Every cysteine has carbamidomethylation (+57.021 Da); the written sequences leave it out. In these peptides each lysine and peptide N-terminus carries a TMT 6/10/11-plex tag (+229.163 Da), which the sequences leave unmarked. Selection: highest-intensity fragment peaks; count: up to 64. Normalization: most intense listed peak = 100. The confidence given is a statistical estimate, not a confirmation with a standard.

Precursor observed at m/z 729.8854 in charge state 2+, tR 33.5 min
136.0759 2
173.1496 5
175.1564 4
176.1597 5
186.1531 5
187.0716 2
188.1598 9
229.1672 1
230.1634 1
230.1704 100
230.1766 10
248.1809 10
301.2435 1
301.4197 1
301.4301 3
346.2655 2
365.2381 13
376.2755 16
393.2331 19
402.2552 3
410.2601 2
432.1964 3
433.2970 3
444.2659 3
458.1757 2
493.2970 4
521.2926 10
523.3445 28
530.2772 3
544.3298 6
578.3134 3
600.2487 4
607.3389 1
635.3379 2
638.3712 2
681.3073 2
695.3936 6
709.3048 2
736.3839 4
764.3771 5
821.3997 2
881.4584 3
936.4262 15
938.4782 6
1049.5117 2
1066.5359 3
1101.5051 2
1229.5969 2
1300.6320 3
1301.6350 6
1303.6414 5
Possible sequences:
1. YQGGEGDFK (prob. 0.99)
Modified residues: only the fixed ones
Precursor mass error: +0.4 ppm
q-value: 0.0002
Protein: Claudin-10 (Cldn10, Q9Z0S6)
Organism: Mus musculus
Neutral mass: 1457.756 Da
Residues whose order the peaks leave open: none
Ions assigned: 136.08 -> imm. Y; 230.17 -> cleaved tag; 365.24 -> a1; 376.28 -> y1; 393.23 -> b1; 493.30 -> a2; 521.29 -> b2; 523.34 -> y2; 578.31 -> b3; 607.34 -> a4; 635.34 -> b4; 638.37 -> y3; 695.39 -> y4; 736.38 -> a5; 764.38 -> b5; 821.40 -> b6; 881.46 -> y6; 936.43 -> b7; 938.48 -> y7; 1049.51 -> y8-NH3; 1066.54 -> y8

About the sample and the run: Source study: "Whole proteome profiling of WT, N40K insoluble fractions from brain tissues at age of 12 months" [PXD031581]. The sample is from Mus musculus. Recorded for this sample: run type: fraction series; material: hippocampus; time: 12 months of age; extract: RIPA-insoluble fraction (8 M urea, 2% SDS); tmt mix: wild type and N40K transgenic; fraction: 36. The proteins had been digested by trypsin. Run on Q Exactive HF, fragmented with HCD.